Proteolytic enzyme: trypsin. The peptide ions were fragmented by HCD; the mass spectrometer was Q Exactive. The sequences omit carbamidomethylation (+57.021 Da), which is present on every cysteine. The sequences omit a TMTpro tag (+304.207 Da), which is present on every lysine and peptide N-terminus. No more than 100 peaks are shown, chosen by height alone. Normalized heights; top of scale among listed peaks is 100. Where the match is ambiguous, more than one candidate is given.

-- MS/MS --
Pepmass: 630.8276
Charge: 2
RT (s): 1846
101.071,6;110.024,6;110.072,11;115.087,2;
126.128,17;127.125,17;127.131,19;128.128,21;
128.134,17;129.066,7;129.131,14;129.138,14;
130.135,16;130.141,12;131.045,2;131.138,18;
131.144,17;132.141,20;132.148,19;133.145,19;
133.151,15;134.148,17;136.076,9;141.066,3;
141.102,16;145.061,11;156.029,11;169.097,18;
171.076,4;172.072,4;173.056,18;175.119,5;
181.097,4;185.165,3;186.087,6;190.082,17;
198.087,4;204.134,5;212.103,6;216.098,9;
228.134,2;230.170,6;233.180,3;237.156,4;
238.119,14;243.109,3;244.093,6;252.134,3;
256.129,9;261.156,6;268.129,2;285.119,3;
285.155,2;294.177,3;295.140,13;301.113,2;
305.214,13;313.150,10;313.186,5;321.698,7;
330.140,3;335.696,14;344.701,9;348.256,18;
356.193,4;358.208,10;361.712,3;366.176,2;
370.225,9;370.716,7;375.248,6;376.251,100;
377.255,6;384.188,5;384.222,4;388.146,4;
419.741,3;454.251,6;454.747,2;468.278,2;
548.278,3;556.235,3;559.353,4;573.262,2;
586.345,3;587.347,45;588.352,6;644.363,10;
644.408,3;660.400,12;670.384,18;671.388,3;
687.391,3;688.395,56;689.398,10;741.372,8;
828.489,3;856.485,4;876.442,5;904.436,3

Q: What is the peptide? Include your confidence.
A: APNTPASGANG, confident

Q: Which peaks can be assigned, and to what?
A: 101.071 internal GA-CO, 126.128 tag reporter, 127.125 tag reporter, 127.131 tag reporter, 128.128 tag reporter, 128.134 tag reporter, 129.066 internal GA, 129.131 tag reporter, 129.138 tag reporter, 130.135 tag reporter, 130.141 tag reporter, 131.138 tag reporter, 131.144 tag reporter, 132.141 tag reporter, 132.148 tag reporter, 133.145 tag reporter, 133.151 tag reporter, 134.148 tag reporter, 141.102 internal PA-CO, 145.061 internal SG, 169.097 internal PA, 172.072 y2-H2O, 173.056 y2-NH3, 186.087 internal AN, 190.082 y2, 198.087 internal NT-H2O, 212.103 internal PN, 216.098 internal NT, 238.119 internal PAS-H2O, 243.109 y3-H2O, 244.093 y3-NH3, 256.129 internal PAS, 295.140 internal PNT-H2O, 301.113 y4-NH3, 305.214 cleaved tag, 313.150 internal PNT, 330.140 internal SGAN, 348.256 a1, 376.251 b1, 377.255 b1 iso1, 384.188 internal NTPA, 388.146 y5-NH3, 556.235 y7-NH3, 559.353 a3, 573.262 y7, 587.347 b3, 588.352 b3 iso1, 660.400 a4, 670.384 b4-H2O, 671.388 b4-H2O iso1, 688.395 b4, 689.398 b4 iso1, 828.489 a6, 856.485 b6

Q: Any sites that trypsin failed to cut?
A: No.

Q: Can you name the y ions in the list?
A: y2 and y7.

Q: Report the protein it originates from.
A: Protease 1 (P15636, Achromobacter lyticus), residues 287 to 297.

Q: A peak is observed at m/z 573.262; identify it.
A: The identity of the m/z 573.262 peak is y7: the last 7 residues (PASGANG), charge 1+.